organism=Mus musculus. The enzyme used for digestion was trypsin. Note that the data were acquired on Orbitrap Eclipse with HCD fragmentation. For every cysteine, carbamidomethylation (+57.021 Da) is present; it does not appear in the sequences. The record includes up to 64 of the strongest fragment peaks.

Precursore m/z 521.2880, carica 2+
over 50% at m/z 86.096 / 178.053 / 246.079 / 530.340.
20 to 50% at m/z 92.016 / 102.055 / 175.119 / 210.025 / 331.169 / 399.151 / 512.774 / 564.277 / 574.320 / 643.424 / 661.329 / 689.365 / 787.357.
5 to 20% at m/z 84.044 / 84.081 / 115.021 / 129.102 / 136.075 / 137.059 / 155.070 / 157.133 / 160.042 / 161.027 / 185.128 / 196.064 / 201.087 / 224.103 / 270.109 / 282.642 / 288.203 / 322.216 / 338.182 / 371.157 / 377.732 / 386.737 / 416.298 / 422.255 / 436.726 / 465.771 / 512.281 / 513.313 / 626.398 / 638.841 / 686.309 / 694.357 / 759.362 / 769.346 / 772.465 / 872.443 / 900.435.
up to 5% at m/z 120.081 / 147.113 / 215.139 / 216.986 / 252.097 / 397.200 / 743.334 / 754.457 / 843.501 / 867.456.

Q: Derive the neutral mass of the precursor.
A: The expression (m/z − 1.00728) × 2 evaluates to 1040.561 Da.

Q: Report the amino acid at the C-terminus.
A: Arginine, R.

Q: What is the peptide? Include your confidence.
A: (pyro)-QSAELNKLR (confident)

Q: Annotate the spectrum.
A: [(175.12, "y1"), (288.20, "y2"), (416.30, "y3"), (530.34, "y4"), (643.42, "y5"), (322.22, "y5 2+"), (772.47, "y6"), (386.74, "y6 2+"), (843.50, "y7"), (422.26, "y7 2+"), (465.77, "y8 2+"), (270.11, "b3"), (399.15, "b4"), (867.46, "b8"), (513.31, "y4-NH3"), (626.40, "y5-NH3"), (754.46, "y6-H2O"), (377.73, "y6-H2O 2+"), (252.10, "b3-H2O"), (84.04, "a1"), (371.16, "a4"), (512.28, "precursor-H2O 2+"), (512.77, "precursor-NH3 2+"), (84.08, "immonium K-NH3"), (86.10, "immonium L/I"), (102.06, "immonium E")]
Probable co-eluting peptide: LGERDDTIPPEYR (3+, m/z 520.93): y2 338.18, y4 564.28, y5 661.33, b6 686.31, b7 787.36, b8 900.44